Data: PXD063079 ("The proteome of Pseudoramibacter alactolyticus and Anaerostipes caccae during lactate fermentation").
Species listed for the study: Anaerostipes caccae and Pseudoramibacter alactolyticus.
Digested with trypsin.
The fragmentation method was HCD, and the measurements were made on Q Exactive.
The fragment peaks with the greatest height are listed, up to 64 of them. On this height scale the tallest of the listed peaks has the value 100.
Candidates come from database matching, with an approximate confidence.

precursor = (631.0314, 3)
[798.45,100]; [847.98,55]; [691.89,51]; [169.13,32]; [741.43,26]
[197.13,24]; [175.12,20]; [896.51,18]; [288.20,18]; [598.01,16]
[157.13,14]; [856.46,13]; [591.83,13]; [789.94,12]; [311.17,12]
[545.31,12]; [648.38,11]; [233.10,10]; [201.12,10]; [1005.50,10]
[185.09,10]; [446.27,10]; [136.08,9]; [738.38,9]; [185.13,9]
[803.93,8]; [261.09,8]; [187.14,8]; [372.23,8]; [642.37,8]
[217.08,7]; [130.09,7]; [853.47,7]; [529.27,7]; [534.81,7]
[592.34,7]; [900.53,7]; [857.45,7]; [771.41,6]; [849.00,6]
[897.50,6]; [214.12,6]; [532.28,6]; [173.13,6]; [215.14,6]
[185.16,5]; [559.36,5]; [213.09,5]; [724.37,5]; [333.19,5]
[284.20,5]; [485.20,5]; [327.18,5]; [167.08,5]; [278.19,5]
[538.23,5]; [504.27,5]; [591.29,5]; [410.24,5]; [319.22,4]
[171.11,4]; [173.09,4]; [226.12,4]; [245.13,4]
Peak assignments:
175.12 y1 +R
372.23 y6++
534.81 y9++ +PLD
591.83 y10++ +N
648.38 y11++ +L
691.89 y12++ +S
741.43 y13++ +V
798.45 y14++ +N
847.98 y15++ +V
896.51 y16++ +P
598.01 y16+++
197.13 b2 +VP
410.24 b4 +VN
789.94 y14-NH3++
278.19 b3-H2O
169.13 a2
157.13 int. AL-CO
173.13 int. SL-CO
185.13 int. AL
201.12 int. SL
214.12 int. VN
284.20 int. ALV
311.17 int. PVN
Leading candidate: VPVNVSLNPLDREALVR
Match confidence: 99%
Runners-up: -
Modifications: none
Elemental formula: C83H143N25O25
Theoretical neutral mass: 1890.0687 Da
Explained intensity: 62%
Backbone bonds with an ion: 10 of 16
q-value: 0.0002
Protein's organism: Anaerostipes caccae